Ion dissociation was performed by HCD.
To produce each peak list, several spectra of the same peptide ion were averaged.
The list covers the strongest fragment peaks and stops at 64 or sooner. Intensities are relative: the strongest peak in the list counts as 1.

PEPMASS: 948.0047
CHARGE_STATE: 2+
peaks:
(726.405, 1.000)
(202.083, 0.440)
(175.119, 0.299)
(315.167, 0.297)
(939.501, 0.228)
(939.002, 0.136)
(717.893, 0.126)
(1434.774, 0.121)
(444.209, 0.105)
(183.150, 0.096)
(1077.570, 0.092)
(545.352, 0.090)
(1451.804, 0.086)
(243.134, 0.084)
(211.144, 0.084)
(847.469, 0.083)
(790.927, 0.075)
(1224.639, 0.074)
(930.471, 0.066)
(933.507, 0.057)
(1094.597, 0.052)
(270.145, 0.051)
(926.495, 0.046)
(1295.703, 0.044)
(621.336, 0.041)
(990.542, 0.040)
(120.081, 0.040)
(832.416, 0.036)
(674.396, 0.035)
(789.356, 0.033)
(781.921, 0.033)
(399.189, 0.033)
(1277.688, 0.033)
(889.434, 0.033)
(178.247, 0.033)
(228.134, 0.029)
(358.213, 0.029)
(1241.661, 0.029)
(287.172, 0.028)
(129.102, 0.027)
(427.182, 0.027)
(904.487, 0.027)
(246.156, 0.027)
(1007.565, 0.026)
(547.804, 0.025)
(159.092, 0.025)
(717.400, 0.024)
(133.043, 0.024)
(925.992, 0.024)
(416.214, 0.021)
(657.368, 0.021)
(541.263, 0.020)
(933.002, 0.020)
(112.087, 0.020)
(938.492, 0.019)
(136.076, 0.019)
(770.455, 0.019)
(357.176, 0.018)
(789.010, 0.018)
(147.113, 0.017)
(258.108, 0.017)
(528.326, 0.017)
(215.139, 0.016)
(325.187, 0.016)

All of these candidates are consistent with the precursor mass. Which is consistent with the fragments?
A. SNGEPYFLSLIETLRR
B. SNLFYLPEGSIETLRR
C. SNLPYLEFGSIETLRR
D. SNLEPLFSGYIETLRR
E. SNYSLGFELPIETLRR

D - SNLEPLFSGYIETLRR.

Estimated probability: 0.99
Peak annotations:
y1: 175.119
y4: 545.352
y5: 674.396
y8: 1007.565
y9: 1094.597
y9^2+: 547.804
y10: 1241.661
y10^2+: 621.336
y12: 1451.804
y12^2+: 726.405
y13^2+: 790.927
y14^2+: 847.469
y15^2+: 904.487
b2: 202.083
b3: 315.167
b4: 444.209
b5: 541.263
y4-NH3: 528.326
y5-NH3: 657.368
y6-NH3: 770.455
y8-NH3: 990.542
y9-NH3: 1077.570
y10-NH3: 1224.639
y12-NH3: 1434.774
y12-H2O^2+: 717.400
y12-NH3^2+: 717.893
y13-H2O^2+: 781.921
b4-NH3: 427.182
a3: 287.172
a4: 416.214
precursor-H2O^2+: 939.002
precursor-NH3^2+: 939.501
PL-CO internal: 183.150
PL internal: 211.144
TL internal: 215.139
NL internal: 228.134
LE internal: 243.134
NLE internal: 357.176
PLF internal: 358.213
R-NH3 immonium: 112.087
F immonium: 120.081
Y immonium: 136.076